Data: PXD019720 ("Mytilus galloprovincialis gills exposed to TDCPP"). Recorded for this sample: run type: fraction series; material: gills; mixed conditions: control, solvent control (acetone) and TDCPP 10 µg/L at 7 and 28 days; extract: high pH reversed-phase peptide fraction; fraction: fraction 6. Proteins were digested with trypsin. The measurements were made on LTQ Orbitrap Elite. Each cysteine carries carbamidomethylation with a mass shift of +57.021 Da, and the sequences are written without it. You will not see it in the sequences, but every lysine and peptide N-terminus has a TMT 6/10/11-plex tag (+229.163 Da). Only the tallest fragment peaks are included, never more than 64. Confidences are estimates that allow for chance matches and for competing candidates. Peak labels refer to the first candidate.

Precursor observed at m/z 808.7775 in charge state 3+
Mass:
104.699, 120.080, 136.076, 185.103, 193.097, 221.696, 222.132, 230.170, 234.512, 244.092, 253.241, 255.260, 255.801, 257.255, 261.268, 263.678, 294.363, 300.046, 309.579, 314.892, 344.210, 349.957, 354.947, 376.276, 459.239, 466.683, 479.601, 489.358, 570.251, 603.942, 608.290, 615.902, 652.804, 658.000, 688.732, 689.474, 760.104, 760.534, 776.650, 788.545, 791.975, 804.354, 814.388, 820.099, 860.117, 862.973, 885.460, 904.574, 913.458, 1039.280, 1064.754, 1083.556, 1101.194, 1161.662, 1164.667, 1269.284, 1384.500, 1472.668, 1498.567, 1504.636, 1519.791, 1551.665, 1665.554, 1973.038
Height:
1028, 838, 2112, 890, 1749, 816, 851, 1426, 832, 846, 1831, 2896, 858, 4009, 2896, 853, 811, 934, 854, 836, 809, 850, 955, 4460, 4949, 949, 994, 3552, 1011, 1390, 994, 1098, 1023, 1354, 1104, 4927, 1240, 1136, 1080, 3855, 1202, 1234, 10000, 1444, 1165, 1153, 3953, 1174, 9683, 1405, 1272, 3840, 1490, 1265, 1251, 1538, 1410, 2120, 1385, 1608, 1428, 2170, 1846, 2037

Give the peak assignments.
y1 +K (376.276), y2 +L (489.358), y4 +SL (689.474), y5 +V (788.545), b1 +N (344.210), b2 +D (459.239), b7 (814.388), b8 +V (913.458), b10 +LG (1083.556), y8-17 (1161.662), b13-17 (1472.668), a8 (885.460), int DQ (244.092), F immonium (120.080), Y immonium (136.076), intact tag (230.170)

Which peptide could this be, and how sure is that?
NDPGGSGVLGYDQFVSLLK
Estimated confidence: 0.99

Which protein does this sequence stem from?
EF-hand domain-containing family member C2 (MGAL_10B036498, A0A8B6EYR0), residues 453 to 471.

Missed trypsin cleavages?
Missed sites: 0.

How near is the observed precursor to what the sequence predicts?
Calc. m/z 808.7773, error +0.2 ppm.